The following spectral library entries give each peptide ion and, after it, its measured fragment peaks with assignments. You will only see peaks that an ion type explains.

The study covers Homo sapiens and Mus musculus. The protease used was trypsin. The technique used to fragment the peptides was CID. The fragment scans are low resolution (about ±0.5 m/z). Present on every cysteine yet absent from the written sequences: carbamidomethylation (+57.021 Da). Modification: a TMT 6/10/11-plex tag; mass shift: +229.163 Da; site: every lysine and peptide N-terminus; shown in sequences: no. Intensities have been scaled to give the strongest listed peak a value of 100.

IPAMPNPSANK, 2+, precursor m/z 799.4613
    315.2=9 = a1
    343.3=38 = b1
    373.2=3 = y5(2+)
    376.4=4 = y1
    478.8=7 = y7(2+)
    490.3=2 = y2
    511.3=6 = b3
    561.3=4 = y3
    614.5=6 = a4
    628.4=21 = y10(2+)
    642.4=24 = b4
    648.5=2 = y4
    722.4=3 = b5-NH3
    745.5=17 = y5
    790.5=10 = precursor-H2O(2+)
    853.4=4 = b6
    956.5=42 = y7
    957.5=4 = y7+i
    1108.7=3 = b9
    1255.9=100 = y10
Certainty: almost certain

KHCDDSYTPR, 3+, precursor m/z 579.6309
    362.7=13 = b2(2+)
    373.1=8 = y3
    442.7=9 = b3(2+)
    500.2=67 = b4(2+)
    536.2=3 = y4
    549.2=15 = b5-NH3(2+) or b5-H2O(2+)
    557.8=100 = b5(2+)
    559.2=9 = a1
    573.7=40 = precursor-H2O(3+)
    587.3=8 = b1
    601.3=5 = b6(2+)
    623.4=63 = y5
    624.4=8 = y5+i
    682.9=23 = b7(2+)
    724.4=28 = b2
    733.4=20 = b8(2+)
    738.3=31 = y6
    739.2=7 = y6+i
    782.2=14 = b9(2+)
Certainty: almost certain

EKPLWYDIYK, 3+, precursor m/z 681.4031
    376.3=8 = y1
    463.8=22 = b4(2+)
    539.3=31 = y2
    540.2=6 = y2+i
    556.8=25 = b5(2+)
    638.5=17 = b6(2+)
    652.4=35 = y3
    653.4=9 = y3+i
    696.0=100 = b7(2+)
    752.6=20 = b8(2+)
    767.3=14 = y4
    768.4=6 = y4+i
    842.7=14 = y9(2+)
    926.5=7 = b4
    930.5=23 = y5
    931.7=7 = y5+i
    1112.6=3 = b5
    1326.8=5 = y8
Certainty: almost certain